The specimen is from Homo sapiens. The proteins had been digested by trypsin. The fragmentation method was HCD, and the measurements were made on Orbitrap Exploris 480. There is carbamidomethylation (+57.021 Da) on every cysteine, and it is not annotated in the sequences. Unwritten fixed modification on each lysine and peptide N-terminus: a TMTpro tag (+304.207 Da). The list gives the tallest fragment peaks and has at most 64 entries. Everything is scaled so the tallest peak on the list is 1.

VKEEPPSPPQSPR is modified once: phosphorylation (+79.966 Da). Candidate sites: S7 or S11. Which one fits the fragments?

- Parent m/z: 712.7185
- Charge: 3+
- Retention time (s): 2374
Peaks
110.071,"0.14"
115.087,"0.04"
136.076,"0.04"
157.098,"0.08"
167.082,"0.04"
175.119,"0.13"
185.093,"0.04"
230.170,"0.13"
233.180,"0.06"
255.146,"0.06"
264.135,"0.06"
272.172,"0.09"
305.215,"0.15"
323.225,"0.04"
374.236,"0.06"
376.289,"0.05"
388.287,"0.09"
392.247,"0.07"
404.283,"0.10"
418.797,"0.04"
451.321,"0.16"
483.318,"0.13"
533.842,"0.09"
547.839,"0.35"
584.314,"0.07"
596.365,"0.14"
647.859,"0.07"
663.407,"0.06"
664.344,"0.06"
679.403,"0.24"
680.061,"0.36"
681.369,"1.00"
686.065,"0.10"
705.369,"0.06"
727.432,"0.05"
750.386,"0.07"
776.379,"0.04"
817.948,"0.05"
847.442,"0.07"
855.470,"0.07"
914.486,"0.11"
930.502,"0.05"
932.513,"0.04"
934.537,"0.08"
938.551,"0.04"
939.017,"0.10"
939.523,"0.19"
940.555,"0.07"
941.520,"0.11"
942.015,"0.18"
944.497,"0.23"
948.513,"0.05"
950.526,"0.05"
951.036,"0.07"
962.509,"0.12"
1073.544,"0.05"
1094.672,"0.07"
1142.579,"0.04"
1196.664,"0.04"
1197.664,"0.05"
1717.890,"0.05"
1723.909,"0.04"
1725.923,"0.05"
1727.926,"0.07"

Site = S7; peptide = VKEEPPS[Phospho]PPQSPR. With the modification on S7 there is a fit to y5 at 584.314 and y6 at 681.369; with it on S11 there is not.

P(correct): 0.99
Peak labels: internal-SP-CO = 157.098, internal-SP-H2O = 167.082, y1 = 175.119, internal-SP = 185.093, y2-NH3 = 255.146, y2 = 272.172, whole tag = 305.215, a1 = 376.289, b1 = 404.283, b2++ = 418.797, b3++ = 483.318, b4++ = 547.839, y5 = 584.314, b5++ = 596.365, y6-NH3 = 664.344, b7-H3PO4++ = 679.403, precursor-H3PO4+++ = 680.061, y6 = 681.369, y7-H3PO4 = 750.386, y12-H3PO4++ = 817.948, y8-H3PO4 = 847.442, y9-H3PO4 = 944.497, y10-H3PO4 = 1073.544, b4 = 1094.672